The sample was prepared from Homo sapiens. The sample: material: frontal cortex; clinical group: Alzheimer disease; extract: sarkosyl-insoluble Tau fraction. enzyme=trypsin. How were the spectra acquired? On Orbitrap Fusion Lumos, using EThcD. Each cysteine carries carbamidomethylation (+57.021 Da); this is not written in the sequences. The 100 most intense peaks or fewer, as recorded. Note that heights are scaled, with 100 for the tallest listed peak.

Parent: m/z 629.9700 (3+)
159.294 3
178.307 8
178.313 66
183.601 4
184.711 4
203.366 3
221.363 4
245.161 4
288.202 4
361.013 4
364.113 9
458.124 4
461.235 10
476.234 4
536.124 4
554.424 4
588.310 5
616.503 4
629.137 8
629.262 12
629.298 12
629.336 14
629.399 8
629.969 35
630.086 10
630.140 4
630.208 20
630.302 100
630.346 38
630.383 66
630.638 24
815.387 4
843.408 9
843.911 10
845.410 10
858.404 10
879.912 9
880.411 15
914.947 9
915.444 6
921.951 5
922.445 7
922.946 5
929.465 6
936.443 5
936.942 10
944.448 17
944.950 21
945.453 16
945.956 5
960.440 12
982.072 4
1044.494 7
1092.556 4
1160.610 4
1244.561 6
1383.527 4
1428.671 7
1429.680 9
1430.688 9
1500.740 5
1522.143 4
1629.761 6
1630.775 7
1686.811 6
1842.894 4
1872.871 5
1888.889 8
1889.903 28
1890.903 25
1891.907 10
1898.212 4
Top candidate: EGKEKPDQDAEGKAEEK (99%)
PTMs: none
Molecular formula: C77H126N22O33
Calculated mass: 1886.8858 Da
Precursor mass error: +1.3 ppm
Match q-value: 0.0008
Species: Homo sapiens
Ion assignments: [(629.969, "precursor^3+"), (944.950, "precursor^2+ M+1"), (944.448, "precursor^2+"), (945.453, "precursor^2+ M+2"), (960.440, "z9"), (843.911, "z15^2+ M+1"), (845.410, "z8"), (461.235, "c4"), (843.408, "z15^2+"), (1429.680, "c13"), (1430.688, "c13 M+1"), (1428.671, "z13"), (1044.494, "c9"), (1630.775, "c15 M+1"), (1686.811, "z15+H"), (1629.761, "c15"), (1244.561, "c11"), (945.956, "precursor^2+ M+3"), (588.310, "z5"), (1500.740, "c14"), (815.387, "c15^2+"), (476.234, "y4")]